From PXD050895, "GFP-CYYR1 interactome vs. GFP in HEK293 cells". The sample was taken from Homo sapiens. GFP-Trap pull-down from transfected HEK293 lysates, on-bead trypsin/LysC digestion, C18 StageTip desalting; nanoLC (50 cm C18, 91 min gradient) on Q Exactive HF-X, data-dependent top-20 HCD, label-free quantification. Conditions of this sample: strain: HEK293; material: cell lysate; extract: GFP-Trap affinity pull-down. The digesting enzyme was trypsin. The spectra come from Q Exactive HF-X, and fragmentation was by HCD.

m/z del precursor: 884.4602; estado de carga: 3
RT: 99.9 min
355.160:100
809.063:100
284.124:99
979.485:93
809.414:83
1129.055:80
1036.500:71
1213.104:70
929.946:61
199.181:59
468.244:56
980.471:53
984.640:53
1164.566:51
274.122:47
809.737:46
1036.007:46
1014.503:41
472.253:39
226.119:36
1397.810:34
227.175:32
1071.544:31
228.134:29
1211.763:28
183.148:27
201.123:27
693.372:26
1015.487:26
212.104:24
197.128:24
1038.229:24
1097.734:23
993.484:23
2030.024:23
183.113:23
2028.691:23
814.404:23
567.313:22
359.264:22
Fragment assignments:
mz,ion
199.18,a2
227.18,b2
284.12,int. PAD
355.16,int. PADA
468.24,int. PADAL
472.25,y4
567.31,int. PADALV
929.95,y16^2
979.49,y17^2
1071.54,y19^2
1129.06,y20^2
1164.57,y21^2
1213.10,y22^2
Best candidate: LLPADALVNCDLLLRDLNCNPNNK (90%)
Mods: none
Formula: C113H191N33O36S2
Monoisotopic mass: 2650.3571 Da
Share of listed intensity explained: 44%
Bonds covered: 7 of 23
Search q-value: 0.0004
Protein: TBC1 domain family member 4 (TBC1D4, O60343)
Location: 1268-1291
Organism: Homo sapiens
Order not fixed by the main ion series: A6-L7, N9-N20, P21-K24